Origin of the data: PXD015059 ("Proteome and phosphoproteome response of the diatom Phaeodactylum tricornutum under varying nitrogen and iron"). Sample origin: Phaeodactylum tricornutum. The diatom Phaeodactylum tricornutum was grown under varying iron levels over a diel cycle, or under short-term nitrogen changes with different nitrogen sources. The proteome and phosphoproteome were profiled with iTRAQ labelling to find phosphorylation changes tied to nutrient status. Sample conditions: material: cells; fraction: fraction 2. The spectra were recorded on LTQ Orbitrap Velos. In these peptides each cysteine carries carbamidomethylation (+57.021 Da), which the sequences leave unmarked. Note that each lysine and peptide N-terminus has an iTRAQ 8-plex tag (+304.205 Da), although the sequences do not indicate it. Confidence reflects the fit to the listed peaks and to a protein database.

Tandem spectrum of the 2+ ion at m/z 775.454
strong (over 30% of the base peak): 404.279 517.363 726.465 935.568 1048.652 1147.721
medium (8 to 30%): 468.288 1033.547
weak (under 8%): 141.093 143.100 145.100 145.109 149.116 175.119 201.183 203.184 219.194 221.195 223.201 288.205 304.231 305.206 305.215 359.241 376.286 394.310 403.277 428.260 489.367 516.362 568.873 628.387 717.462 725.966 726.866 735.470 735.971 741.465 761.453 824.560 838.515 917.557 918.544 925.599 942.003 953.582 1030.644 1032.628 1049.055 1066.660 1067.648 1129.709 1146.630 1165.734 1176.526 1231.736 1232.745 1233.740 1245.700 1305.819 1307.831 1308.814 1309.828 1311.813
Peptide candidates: {"VIPPLTVS(ph)ALR": "98%"}
Modified residues: phosphorylation on S8
Formula: C61[13C]7H121N17[15N]O20P
Theoretical neutral mass: 1548.8947 Da
Intensity explained: 74%
Observed mass: 1548.893 Da
Order taken from the database: P3-L5, V7-S8
Explained peaks: y9-H3PO4 at 935.568, p-H3PO4^2 at 726.465, b1 at 404.279, b2 at 517.363, y10-H3PO4 at 1048.652, y9-H3PO4^2 at 468.288, y9 at 1033.547, y8-H3PO4 at 838.515, a1 at 376.286, y3 at 359.241, y1 at 175.119, a2 at 489.367, tag ion at 305.215, y10 at 1146.630, y7-H3PO4 at 741.465, y2 at 288.205, b6 at 925.599, y4-H3PO4 at 428.260, b5 at 824.560, y6-H3PO4 at 628.387